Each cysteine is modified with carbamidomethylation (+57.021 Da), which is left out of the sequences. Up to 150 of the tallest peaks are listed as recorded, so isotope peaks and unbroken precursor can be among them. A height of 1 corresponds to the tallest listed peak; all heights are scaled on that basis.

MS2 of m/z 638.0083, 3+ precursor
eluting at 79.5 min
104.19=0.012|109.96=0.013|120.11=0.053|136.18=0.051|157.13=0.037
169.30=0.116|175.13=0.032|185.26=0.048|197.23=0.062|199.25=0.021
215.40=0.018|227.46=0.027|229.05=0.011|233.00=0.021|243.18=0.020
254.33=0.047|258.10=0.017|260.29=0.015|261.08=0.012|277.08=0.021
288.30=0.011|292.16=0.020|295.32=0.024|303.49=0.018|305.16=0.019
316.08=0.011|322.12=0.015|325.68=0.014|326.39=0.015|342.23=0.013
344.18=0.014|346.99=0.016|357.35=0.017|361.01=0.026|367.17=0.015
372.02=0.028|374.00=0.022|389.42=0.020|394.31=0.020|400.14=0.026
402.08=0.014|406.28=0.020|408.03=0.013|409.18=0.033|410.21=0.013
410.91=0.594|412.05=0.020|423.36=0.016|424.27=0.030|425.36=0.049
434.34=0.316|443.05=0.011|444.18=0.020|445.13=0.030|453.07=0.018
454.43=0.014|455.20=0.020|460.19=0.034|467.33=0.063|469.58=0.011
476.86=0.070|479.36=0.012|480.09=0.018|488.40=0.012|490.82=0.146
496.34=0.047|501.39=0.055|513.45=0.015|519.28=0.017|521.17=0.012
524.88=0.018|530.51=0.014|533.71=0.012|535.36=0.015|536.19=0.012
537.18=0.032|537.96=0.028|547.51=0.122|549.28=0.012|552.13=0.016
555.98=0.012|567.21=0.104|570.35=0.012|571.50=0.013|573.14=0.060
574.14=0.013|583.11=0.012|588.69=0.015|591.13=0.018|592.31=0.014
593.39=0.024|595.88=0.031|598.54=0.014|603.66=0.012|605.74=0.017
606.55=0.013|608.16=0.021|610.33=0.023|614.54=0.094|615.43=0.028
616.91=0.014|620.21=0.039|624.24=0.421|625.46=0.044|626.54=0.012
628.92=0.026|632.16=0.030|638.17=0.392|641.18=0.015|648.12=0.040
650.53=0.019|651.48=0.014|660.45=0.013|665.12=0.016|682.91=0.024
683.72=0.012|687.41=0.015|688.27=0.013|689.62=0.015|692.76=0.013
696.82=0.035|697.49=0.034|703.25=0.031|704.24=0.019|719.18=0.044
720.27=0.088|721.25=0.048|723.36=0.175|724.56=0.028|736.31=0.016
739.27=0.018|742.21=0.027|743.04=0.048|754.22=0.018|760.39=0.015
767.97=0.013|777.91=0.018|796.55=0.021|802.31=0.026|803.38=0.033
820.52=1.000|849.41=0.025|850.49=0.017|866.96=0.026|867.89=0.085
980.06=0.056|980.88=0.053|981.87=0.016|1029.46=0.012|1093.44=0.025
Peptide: [Gln->pyro-Glu]-QPSAASQQSLLPAGLAHPR 0.45; or RISAKDALAHPYLDEGR 0.10; or another sequence or form 0.45
The evidence is split between these peptides.
Neutral mass: 1911.003 Da
Ions assigned (best match):
157.13 y1-H2O
175.13 y1
409.18 y3
434.34 b9(2+)
547.51 b11(2+)
593.39 y5
820.52 b17(2+)

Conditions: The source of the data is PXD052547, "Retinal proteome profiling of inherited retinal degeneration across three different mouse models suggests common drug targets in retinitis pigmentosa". Biological source: Mus musculus. Recorded for this sample: material: retina; genotype: RhoP23H/WT heterozygous; health: retinitis pigmentosa model (autosomal dominant). Proteins were cut into peptides with trypsin. Note that the data were acquired on Orbitrap Fusion Lumos with HCD fragmentation. Fragment m/z values are accurate only to about 0.5.